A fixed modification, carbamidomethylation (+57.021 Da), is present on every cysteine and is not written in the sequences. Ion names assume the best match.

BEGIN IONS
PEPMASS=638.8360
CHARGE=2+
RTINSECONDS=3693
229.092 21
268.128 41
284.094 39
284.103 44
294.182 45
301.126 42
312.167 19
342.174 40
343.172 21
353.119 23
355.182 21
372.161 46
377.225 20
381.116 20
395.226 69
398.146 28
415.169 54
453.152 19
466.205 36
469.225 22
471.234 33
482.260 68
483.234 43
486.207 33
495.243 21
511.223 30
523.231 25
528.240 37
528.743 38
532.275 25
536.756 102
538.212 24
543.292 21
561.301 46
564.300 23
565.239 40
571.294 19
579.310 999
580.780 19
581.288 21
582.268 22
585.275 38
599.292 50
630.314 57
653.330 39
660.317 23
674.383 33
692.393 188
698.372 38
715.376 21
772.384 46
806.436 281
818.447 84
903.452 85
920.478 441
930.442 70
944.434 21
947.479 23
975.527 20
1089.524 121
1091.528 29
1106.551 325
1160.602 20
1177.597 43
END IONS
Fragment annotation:
| m/z | ion |
|---|---|
| 229.092 | NN internal |
| 294.182 | y2+ |
| 301.126 | WN internal |
| 342.174 | NNL internal |
| 395.226 | y3+ |
| 415.169 | WNN internal |
| 471.234 | b4+ |
| 482.260 | y4+ |
| 486.207 | AWNN internal |
| 561.301 | y5-H2O+ |
| 579.310 | y5+ |
| 580.780 | y10-NH3++ |
| 581.288 | y10-NH3++ isotope |
| 585.275 | b5+ |
| 630.314 | p-NH3++ |
| 674.383 | y6-H2O+ |
| 692.393 | y6+ |
| 806.436 | y7+ |
| 903.452 | y8-NH3+ |
| 920.478 | y8+ |
| 1089.524 | y9-NH3+ |
| 1106.551 | y9+ |
| 1177.597 | y10+ |
Sequence: VAWNNLPSTFK
Assignment confidence: near certain, 99%
Other contenders: none in contention
Molecular formula: C60H89N15O16 | Precursor error: -2.9 ppm | Explained intensity: 70% | Bond coverage: 9 of 10 | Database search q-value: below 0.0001 | Measured neutral mass: 1275.657 Da | Order taken from the database: F10-K11

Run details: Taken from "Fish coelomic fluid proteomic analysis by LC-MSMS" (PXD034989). Digestion protease: trypsin. Instrument for these spectra: timsTOF Pro.